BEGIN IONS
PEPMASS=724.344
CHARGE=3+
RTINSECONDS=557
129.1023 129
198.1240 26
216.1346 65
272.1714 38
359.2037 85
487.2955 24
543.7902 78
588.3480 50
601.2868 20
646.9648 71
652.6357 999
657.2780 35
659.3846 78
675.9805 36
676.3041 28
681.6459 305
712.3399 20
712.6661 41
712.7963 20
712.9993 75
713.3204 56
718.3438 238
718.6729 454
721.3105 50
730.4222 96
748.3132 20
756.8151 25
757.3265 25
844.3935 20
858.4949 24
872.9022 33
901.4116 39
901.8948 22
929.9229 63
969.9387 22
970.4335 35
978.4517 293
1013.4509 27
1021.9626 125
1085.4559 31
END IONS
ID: KSPGGGGGGGSGNDNNQAATKSPR (0.99)
PTMs: none; Formula: C84H139N33O35; Share of listed intensity explained: 86%; Stretches of unproven order: S11-N13, P23-R24
Annotation: y2 272.1714 | y3 359.2037 | y4 487.2955 | y5 588.3480 | y6 659.3846 | y7 730.4222 | y10 2+ 543.7902 | y18 2+ 844.3935 | y19 2+ 872.9022 | y20 2+ 901.4116 | y21 2+ 929.9229 | y22 2+ 978.4517 | y22 3+ 652.6357 | y23 2+ 1021.9626 | y23 3+ 681.6459 | b2 216.1346 | b10 712.3399 | b13 970.4335 | b14 1085.4559 | b16 2+ 657.2780 | b17 2+ 721.3105 | y22-NH3 2+ 969.9387 | y23-NH3 2+ 1013.4509 | b2-H2O 198.1240 | b17-NH3 2+ 712.7963 | b18-NH3 2+ 748.3132 | p-H2O 3+ 718.3438 | p-NH3 3+ 718.6729

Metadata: Conditions of this sample: run type: standard. Tandem mass spectra were obtained by HCD. These are synthetic peptides, not a digest.